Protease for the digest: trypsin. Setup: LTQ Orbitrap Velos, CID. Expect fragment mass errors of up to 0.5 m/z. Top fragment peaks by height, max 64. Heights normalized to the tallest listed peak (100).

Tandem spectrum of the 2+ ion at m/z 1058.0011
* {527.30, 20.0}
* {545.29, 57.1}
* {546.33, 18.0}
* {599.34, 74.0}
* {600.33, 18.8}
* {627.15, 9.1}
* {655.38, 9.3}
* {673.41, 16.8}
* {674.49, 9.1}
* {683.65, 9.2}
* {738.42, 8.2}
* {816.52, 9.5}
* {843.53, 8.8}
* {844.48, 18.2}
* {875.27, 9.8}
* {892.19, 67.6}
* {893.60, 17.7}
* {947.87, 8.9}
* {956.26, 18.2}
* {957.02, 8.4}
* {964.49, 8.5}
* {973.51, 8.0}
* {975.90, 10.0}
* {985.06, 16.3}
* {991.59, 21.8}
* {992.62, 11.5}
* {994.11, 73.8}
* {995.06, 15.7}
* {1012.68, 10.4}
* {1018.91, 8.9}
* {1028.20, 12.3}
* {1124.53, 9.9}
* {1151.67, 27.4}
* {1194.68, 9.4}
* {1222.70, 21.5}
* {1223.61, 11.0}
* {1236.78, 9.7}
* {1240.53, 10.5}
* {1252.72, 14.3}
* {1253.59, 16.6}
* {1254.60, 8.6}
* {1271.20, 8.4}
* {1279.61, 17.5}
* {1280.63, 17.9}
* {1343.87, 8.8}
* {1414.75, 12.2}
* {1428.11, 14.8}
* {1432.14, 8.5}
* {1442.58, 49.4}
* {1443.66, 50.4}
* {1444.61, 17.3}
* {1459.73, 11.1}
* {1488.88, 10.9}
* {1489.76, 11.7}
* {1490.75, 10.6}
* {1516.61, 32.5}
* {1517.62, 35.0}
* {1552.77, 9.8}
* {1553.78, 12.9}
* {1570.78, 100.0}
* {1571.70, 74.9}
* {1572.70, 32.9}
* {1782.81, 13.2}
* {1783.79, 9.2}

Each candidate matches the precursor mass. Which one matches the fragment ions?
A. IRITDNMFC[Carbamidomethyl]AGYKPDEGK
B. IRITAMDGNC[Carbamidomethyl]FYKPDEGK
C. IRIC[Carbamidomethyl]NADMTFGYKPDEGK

A - IRITDNMFC[Carbamidomethyl]AGYKPDEGK.

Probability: 99%
Labelled peaks: y5-H2O 527.30, y5 545.29, y5 13C 546.33, b5 599.34, b5 13C 600.33, y6-H2O 655.38, y6 673.41, y6 13C 674.49, a7 or y14(2+) 816.52, b7 844.48, b15(2+) 892.19, y8 893.60, y9 964.49, b8-H2O 973.51, b8 991.59, b8 13C 992.62, y10 1124.53, b9 1151.67, b10 1222.70, b10 13C 1223.61, y11-H2O 1253.59, y11-H2O 13C 1254.60, b11 1279.61, b12 1442.58, b12 13C 1443.66, y13 1516.61, y13 13C 1517.62, b13-H2O 1552.77, b13-NH3 1553.78, b13 1570.78, b13 13C 1571.70, b15 1782.81, b15 13C 1783.79